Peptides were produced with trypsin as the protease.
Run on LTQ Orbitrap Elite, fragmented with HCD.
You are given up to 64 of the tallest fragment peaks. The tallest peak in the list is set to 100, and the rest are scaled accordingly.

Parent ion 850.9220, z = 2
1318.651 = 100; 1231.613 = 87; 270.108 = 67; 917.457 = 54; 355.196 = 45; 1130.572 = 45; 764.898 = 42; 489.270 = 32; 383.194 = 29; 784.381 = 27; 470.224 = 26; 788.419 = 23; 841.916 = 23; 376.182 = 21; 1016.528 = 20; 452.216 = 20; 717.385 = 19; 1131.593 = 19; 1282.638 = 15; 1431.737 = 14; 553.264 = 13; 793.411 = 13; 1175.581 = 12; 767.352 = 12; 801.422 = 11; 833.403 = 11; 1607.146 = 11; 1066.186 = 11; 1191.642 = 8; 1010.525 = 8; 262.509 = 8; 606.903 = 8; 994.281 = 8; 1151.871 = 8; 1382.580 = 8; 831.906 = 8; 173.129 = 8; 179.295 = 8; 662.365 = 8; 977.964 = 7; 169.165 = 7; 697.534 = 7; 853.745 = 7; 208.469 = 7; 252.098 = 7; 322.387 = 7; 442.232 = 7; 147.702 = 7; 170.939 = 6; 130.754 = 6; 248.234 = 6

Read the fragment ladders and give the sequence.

The 2+ precursor at m/z 850.9220 corresponds to a neutral mass of 1699.829 Da.

In the y series, reading runs from the C-terminus and begins at water plus a proton (19.018):
y 376.182: +357.164 = an unassigned stretch
y 489.270: +113.088 = L/I
y 717.385: +228.115 = perhaps D + L/I, or E + V (order unknown)
y 788.419: +71.034 = A
y 917.457: +129.038 = E
y 1016.528: +99.071 = V
y 1130.572: +114.044 = N
y 1231.613: +101.041 = T
y 1318.651: +87.038 = S
y 1431.737: +113.086 = L/I
Taking the last y ion from MH+ leaves 269.10 = an unassigned stretch

Here is the b series, read from the N-terminus and starting from a proton (1.007):
b 270.108: +269.101 = an unassigned stretch
b 383.194: +113.086 = L/I
b 470.224: +87.030 = S
b 784.381: +314.157 = perhaps K + W, or Q + W (order unknown)

Sequence with mass gaps: [269.101]LSTNVEA[228.115]L[357.164]. L = Leu or Ile.

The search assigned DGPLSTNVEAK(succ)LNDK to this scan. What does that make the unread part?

DGP accounts for the 269.101 gap (calc. 269.101).
K(succ) accounts for the 228.115 gap (calc. 228.111).
NDK accounts for the 357.164 gap (calc. 357.165).
Its calculated mass is 1699.826 Da, and the precursor gives 1699.829.

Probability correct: 0.99
Peak annotations: 252.10 b3-H2O, 270.11 b3, 355.20 a4, 376.18 y3, 383.19 b4, 442.23 a5, 452.22 b5-H2O, 470.22 b5, 489.27 y4, 553.26 b6-H2O, 717.39 y5, 764.90 y13++, 767.35 b8-NH3, 784.38 b8, 788.42 y6, 793.41 y14++, 841.92 precursor-H2O++, 917.46 y7, 1016.53 y8, 1130.57 y9, 1231.61 y10, 1318.65 y11, 1431.74 y12